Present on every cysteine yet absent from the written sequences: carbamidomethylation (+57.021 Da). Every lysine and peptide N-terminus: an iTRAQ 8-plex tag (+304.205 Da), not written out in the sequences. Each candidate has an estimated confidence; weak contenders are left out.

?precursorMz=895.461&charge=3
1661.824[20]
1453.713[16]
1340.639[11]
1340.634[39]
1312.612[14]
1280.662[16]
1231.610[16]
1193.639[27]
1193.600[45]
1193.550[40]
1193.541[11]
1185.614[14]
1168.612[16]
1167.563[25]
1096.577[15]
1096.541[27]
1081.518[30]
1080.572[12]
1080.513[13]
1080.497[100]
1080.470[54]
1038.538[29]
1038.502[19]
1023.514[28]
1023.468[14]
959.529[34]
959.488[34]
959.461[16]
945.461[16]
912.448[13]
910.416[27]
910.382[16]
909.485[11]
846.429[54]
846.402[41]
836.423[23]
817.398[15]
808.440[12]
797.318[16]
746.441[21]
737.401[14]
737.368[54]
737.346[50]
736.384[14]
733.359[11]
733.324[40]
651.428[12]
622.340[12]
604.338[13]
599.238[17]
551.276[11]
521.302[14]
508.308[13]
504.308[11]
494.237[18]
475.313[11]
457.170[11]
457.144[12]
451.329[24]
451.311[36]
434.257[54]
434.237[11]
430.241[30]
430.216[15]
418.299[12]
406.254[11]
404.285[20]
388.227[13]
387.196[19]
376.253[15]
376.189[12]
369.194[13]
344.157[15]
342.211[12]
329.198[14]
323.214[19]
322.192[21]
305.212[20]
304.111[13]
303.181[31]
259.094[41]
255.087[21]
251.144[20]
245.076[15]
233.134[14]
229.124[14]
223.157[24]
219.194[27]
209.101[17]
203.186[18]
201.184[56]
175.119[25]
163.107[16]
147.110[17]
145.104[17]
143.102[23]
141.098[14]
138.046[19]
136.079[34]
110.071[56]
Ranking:
1. ESTDVEDLFIAHIIGMDTM[Oxidation]AR | high
Formula: C108[13C]7H186N29[15N]O39S2 | Bonds covered: 14 of 20 | Precursor neutral mass: 2683.361 Da | Stretches of unproven order: S2-T3, E6-D7, A11-H12, G15-M16, T18-A20
Assignments:
* 175.12 = y1
* 494.24 = y4
* 797.32 = y7
* 910.42 = y8
* 1023.51 = y9
* 1231.61 = y11
* 434.26 = b1
* 622.34 = b3
* 737.37 = b4
* 836.42 = b5
* 1080.50 = b7
* 1193.60 = b8
* 1340.64 = b9
* 1453.71 = b10
* 1661.82 = b12
* 1038.54 = b16²⁺
* 430.24 = y4-CH4SO
* 1023.47 = y18-NH3²⁺
* 406.25 = a1
* 808.44 = a5
* 376.19 = internal DLF
* 110.07 = Imm-H
* 305.21 = tag ion

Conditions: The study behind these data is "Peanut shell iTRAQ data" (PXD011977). Sample organism: Arachis hypogaea. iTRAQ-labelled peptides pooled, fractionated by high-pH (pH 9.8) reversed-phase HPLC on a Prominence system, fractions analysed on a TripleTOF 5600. The sample: run type: fraction series; material: shell; extract: high-pH reversed-phase peptide fraction; itraq channels: mixed treatment conditions. The protease here was trypsin. The mass spectrometer was TripleTOF 5600.